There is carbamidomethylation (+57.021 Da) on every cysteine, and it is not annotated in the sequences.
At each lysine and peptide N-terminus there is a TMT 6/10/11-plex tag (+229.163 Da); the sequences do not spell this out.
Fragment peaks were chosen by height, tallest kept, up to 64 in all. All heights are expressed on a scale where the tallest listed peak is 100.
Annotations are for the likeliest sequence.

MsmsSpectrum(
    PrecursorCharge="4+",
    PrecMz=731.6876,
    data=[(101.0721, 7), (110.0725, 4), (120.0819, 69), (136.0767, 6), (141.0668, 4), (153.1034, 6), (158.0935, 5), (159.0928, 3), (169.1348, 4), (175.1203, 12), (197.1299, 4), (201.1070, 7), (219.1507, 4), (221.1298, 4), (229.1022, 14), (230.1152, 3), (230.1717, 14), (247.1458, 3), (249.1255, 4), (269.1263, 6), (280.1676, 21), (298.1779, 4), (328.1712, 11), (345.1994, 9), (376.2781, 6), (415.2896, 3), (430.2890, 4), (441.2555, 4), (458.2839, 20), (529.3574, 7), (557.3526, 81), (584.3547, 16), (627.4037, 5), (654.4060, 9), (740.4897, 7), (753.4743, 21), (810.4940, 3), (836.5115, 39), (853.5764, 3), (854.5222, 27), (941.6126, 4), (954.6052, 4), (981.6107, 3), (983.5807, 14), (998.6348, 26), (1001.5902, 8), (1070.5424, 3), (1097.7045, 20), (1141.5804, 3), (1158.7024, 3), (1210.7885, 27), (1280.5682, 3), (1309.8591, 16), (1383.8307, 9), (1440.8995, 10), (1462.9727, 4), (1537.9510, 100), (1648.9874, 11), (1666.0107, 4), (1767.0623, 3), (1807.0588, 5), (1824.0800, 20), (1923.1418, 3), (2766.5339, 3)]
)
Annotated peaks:
m/z 175.1203: y1
m/z 584.3547: y6
m/z 941.6126: y7
m/z 998.6348: y8
m/z 1097.7045: y9
m/z 1210.7885: y10
m/z 1309.8591: y11
m/z 1440.8995: y12
m/z 1537.9510: y13
m/z 1666.0107: y14
m/z 1767.0623: y15
m/z 1824.0800: y16
m/z 1923.1418: y17
m/z 345.1994: b1
m/z 458.2839: b2
m/z 557.3526: b3
m/z 654.4060: b4
m/z 753.4743: b5
m/z 854.5222: b6
m/z 1001.5902: b7
m/z 158.0935: y1-NH3
m/z 981.6107: y8-NH3
m/z 1648.9874: y14-NH3
m/z 1807.0588: y16-NH3
m/z 836.5115: b6-H2O
m/z 983.5807: b7-H2O
m/z 430.2890: a2
m/z 529.3574: a3
m/z 169.1348: internal VP-CO
m/z 197.1299: internal VP
m/z 201.1070: internal PM-CO
m/z 219.1507: internal FV-CO
m/z 221.1298: internal TF-CO
m/z 229.1022: internal PM
m/z 230.1152: internal TQ
m/z 247.1458: internal FV
m/z 249.1255: internal TF
m/z 280.1676: internal PVT-H2O
m/z 298.1779: internal PVT
m/z 328.1712: internal PMV
m/z 415.2896: internal GK
m/z 441.2555: internal PMVL
m/z 101.0721: imm Q
m/z 120.0819: imm F
m/z 230.1717: tag ion
Match: DLVPVTFVGTQPMVLVGKPGLAAR
Certainty: confident, 99%
Modifications: only the fixed ones; Monoisotopic mass: 2922.7135 Da; Intensity explained: 89%; Bond coverage: 19 of 23; Protein: Probable extra-cytoplasmic solute receptor (H16_A0091, Q0KFH8); Residues whose order the peaks leave open: P19-A23

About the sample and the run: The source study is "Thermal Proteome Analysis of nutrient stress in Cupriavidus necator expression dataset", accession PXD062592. organism=Cupriavidus necator H16. Conditions of this sample: strain: H16; material: cells. The digest was prepared with trypsin. Acquisition was done on Q Exactive. The software merged each recognised isotope cluster into one peak at charge 1.